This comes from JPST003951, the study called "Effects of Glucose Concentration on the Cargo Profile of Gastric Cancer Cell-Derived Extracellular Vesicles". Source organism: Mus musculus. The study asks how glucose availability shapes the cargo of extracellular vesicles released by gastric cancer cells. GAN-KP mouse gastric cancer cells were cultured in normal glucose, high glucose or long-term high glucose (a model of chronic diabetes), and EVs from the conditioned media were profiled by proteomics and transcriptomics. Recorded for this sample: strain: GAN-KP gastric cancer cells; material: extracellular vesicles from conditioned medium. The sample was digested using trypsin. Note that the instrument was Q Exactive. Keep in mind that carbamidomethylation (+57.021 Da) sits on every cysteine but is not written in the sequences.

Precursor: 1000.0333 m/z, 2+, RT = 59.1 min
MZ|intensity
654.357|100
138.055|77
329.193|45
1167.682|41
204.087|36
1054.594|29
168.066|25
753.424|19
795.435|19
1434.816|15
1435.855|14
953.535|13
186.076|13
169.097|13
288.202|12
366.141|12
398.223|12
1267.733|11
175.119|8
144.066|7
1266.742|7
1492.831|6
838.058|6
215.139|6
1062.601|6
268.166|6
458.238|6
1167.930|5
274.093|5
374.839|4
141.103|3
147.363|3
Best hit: FDTGSGPAVLTSLVPVEPGR, confident, 99%
PTMs: none
Molecular formula: C89H143N23O29
Precursor error: +4.9 ppm
Matched intensity: 53%
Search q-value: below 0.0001
Protein match: Agrin (Agrn, A2ASQ1)
Residues: 1316-1335
Organism: Mus musculus
Observed mass: 1998.052 Da
Assignments: 141.103 PA-CO internal | 169.097 PA internal | 175.119 y1 | 215.139 LT internal | 268.166 PAV internal | 329.193 y3 | 458.238 y4 | 654.357 y6 | 753.424 y7 | 953.535 y9 | 1054.594 y10 | 1167.682 y11 | 1266.742 y12 | 1434.816 y14